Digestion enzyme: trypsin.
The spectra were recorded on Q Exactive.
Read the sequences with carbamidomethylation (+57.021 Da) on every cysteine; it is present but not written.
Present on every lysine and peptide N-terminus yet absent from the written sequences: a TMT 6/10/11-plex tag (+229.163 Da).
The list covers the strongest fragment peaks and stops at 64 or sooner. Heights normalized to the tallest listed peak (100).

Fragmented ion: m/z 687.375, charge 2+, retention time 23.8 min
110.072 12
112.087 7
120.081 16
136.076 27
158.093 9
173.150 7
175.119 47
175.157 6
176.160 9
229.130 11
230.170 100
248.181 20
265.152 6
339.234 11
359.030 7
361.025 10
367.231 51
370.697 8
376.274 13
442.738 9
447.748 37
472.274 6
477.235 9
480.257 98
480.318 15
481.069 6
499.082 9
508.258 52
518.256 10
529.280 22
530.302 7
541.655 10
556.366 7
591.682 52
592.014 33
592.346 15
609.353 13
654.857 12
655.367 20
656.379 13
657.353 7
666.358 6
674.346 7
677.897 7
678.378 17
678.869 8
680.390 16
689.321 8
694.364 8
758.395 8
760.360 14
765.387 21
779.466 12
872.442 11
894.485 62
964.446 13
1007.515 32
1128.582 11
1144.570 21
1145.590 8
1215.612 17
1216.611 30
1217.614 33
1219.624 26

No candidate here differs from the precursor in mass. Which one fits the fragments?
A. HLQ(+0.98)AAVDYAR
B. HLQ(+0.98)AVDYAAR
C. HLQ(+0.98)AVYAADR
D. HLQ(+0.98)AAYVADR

Candidate B.

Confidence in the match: almost certain, 99%
Identified fragments: 110.07 [H immonium], 112.09 [R-NH3 immonium], 136.08 [Y immonium], 158.09 [y1-NH3], 175.12 [y1], 229.13 [y2-NH3], 230.17 [tag ion], 339.23 [a1], 367.23 [b1], 447.75 [b6^2], 480.26 [y4], 480.32 [b2], 529.28 [b7^2], 609.35 [b3], 678.38 [prec-H2O^2], 678.87 [prec-NH3^2], 680.39 [b4], 694.36 [y6], 765.39 [y7], 779.47 [b5], 894.49 [b6], 1007.52 [y9], 1128.58 [b8]